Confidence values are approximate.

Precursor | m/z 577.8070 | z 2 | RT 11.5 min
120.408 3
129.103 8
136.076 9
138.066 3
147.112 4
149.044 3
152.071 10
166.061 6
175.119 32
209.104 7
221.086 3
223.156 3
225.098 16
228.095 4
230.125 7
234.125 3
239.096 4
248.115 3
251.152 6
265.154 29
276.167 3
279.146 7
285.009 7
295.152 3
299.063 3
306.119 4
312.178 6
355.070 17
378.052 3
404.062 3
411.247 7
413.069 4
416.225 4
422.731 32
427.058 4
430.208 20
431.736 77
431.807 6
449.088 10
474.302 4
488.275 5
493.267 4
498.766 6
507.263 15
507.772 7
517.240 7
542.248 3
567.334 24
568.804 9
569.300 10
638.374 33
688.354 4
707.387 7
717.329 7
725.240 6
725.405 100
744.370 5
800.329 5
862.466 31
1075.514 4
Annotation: no ion series assigned
Ranking: not identified

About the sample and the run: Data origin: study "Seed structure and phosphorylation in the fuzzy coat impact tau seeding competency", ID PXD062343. This sample is of Homo sapiens origin. Sample conditions: treatment: SAPK4 (MAPK13) kinase. Digestion enzyme: trypsin. Recorded with HCD fragmentation (instrument: Orbitrap Exploris 480).